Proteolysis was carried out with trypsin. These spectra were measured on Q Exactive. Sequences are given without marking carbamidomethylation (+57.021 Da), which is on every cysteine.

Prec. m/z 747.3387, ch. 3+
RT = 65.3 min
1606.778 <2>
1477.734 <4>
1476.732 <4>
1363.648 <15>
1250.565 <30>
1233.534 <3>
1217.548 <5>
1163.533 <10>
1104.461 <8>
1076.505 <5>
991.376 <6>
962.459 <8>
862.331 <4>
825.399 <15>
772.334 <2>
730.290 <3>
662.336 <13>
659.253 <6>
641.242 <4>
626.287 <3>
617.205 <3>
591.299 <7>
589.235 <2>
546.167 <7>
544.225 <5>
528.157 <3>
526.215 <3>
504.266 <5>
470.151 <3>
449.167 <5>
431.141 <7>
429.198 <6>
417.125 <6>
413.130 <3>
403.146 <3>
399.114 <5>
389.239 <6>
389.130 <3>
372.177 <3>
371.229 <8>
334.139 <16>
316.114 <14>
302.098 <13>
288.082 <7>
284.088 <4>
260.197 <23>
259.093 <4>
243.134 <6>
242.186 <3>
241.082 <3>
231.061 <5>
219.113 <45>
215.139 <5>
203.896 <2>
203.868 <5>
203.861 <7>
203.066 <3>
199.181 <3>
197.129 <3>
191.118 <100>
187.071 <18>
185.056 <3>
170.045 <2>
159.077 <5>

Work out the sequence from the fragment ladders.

The 3+ precursor ion, m/z 747.3387, has neutral mass 2238.994 Da.

y ladder, starting at 19.018 for water plus a proton, read from the C-terminus:
y2 260.197: +241.179 = a gap consistent with K + L/I
y3 389.239: +129.042 = E
y4 504.266: +115.027 = D
y5 591.299: +87.033 = S
y6 662.336: +71.037 = A
y7 825.399: +163.063 = Y
y8 962.459: +137.060 = H
y9 1076.505: +114.046 = N
y10 1163.533: +87.028 = S
y11 1250.565: +87.032 = S
y12 1363.648: +113.083 = L/I
y13 1476.732: +113.084 = L/I
Step from the last y ion to MH+: 763.27 = a stretch that the mass alone does not identify

b fragments, read from the N-terminus, starting with one proton (1.007):
b2 219.113: +218.106 = a gap consistent with A + F
b3 334.139: +115.026 = D
b4 449.167: +115.028 = D

From b 449.167, y 1476.732 and the neutral mass: 315.11 = a gap consistent with E + W

Partial sequence: (218.106 Da)DD(315.11 Da)LLSSNHYASDE(241.179 Da). Each L may be isoleucine.

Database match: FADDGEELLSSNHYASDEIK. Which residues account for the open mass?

The gap of 218.106 is FA, calculated 218.106.
The gap of 315.11 is GEE, calculated 315.107.
The gap of 241.179 is IK, calculated 241.179.
Whole peptide: calculated 2238.992 Da, measured 2238.994.

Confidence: 99%
Fragment matches: 159.08 [AS internal]; 185.06 [SD-H2O internal]; 187.07 [AD internal]; 191.12 [a2]; 203.07 [SD internal]; 215.14 [EL-CO internal]; 219.11 [b2]; 231.06 [DD internal]; 241.08 [EE-H2O internal]; 242.19 [y2-H2O]; 243.13 [EL internal]; 259.09 [EE internal]; 260.20 [y2]; 288.08 [DDG internal]; 302.10 [ADD internal]; 316.11 [GEE internal]; 334.14 [b3]; 371.23 [y3-H2O]; 372.18 [EEL internal]; 389.24 [y3]; 403.15 [ASDE internal]; 417.13 [DDGE internal]; 429.20 [GEEL internal]; 431.14 [DGEE internal]; 449.17 [b4]; 504.27 [y4]; 591.30 [y5]; 662.34 [y6]; 825.40 [y7]; 962.46 [y8]; 1076.51 [y9]; 1163.53 [y10]; 1233.53 [y11-NH3]; 1250.57 [y11]; 1363.65 [y12]; 1476.73 [y13]; 1477.73 [y13 iso1]